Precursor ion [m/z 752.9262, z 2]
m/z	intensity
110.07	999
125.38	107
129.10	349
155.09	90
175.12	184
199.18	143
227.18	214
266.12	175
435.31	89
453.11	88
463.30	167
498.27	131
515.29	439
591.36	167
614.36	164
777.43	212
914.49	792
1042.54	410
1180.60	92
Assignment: LLVHQHYVPATAR
Posterior probability: 0.99
Modified residues: none
Elemental formula: C69H109N21O17
Theoretical neutral mass: 1503.8310 Da
Mass error: +4.5 ppm
Measured neutral mass: 1503.838 Da
Fragment matches:
mz,ion
110.07,imm. H
914.49,y(8)
515.29,y(5)
1042.54,y(9)
227.18,b(2)
777.43,y(7)
175.12,y(1)
266.12,internal HQ
591.36,b(5)
463.30,b(4)
614.36,y(6)
199.18,a(2)
498.27,y(5)-17
435.31,a(4)

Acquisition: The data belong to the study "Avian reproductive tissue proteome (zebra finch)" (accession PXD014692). The sample was taken from Taeniopygia guttata. The study characterises the germline-restricted chromosome (GRC) of the zebra finch and tests whether GRC-linked gene paralogs are translated. Testes from seven males and ovaries from two females were analysed by gel-fractionated shotgun proteomics, searching for peptides specific to GRC-linked versus autosomal paralogs. Gonads dounced in RIPA buffer, 150 µg protein run on NuPAGE gel, 4 molecular-weight fractions per sample, in-gel trypsin digestion, StageTip desalting; EASY-nLC 1200 C18 215-min gradient, Q Exactive HF Top20 DDA, MaxQuant LFQ. Conditions of this sample: run type: fraction series; extract: RIPA buffer protein extract, SDS-PAGE in-gel tryptic digest. The digest was prepared with trypsin. The spectra were recorded with HCD fragmentation.